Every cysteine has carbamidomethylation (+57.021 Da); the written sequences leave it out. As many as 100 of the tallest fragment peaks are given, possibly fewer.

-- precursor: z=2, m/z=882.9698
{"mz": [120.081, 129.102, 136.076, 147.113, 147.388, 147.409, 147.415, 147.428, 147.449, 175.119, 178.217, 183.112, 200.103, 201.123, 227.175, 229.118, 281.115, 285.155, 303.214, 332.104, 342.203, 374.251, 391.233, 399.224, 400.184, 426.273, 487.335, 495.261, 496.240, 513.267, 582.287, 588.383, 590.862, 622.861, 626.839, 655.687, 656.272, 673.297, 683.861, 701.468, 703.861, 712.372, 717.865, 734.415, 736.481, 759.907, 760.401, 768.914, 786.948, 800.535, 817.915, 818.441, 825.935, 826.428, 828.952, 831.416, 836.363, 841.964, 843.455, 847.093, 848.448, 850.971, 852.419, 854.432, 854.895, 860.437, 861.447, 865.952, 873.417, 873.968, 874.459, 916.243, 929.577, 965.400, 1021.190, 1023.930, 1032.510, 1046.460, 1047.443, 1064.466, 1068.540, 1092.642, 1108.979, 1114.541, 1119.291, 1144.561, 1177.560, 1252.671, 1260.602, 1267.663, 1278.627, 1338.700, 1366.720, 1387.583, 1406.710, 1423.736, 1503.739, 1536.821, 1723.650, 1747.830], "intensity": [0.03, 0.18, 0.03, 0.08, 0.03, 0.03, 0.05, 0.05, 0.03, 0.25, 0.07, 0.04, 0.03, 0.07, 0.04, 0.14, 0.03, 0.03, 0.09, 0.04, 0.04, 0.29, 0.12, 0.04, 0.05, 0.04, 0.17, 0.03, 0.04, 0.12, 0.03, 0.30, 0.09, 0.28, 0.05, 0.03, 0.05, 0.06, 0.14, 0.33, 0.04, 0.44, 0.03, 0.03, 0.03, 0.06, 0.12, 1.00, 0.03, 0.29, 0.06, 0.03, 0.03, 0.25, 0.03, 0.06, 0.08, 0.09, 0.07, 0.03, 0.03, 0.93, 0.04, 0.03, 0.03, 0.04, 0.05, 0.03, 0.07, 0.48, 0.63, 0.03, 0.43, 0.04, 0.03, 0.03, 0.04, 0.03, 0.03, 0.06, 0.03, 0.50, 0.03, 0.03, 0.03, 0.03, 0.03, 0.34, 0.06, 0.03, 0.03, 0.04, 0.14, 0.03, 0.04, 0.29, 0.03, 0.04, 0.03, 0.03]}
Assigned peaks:
  175.119 y1
  303.214 y2
  374.251 y3
  487.335 y4
  588.383 y5
  701.468 y6
  800.535 y7
  929.577 y8
  1092.642 y9
  1252.671 y10
  626.839 y10^2
  1366.720 y11
  683.861 y11^2
  1423.736 y12
  712.372 y12^2
  1536.821 y13
  768.914 y13^2
  826.428 y14^2
  229.118 b2
  342.203 b3
  399.224 b4
  513.267 b5
  673.297 b6
  836.363 b7
  965.400 b8
  1064.466 b9
  1177.560 b10
  1406.710 y12-NH3
  703.861 y12-NH3^2
  759.907 y13-H2O^2
  760.401 y13-NH3^2
  817.915 y14-NH3^2
  495.261 b5-H2O
  496.240 b5-NH3
  656.272 b6-NH3
  1046.460 b9-H2O
  1047.443 b9-NH3
  1260.602 b11-H2O
  201.123 a2
  873.968 p-H2O^2
  874.459 p-NH3^2
  285.155 internal LGN
  332.104 internal GNC
  400.184 internal DLGN
  136.076 Imm-Y
Possible identities:
* LDLGNCYEVLTLAKR: 99%
Mass error: +0.6 ppm | Precursor neutral mass: 1763.925 Da | Order not fixed by the main ion series: none
Likely interfering peptide: LLQAAEEKFTIEPFK (2+), giving y1 147.113, b2 227.175, y3 391.233, b4 426.273, y10 1267.663, y11 1338.700

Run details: Fragmentation was done with HCD. The peptides are synthetic standards.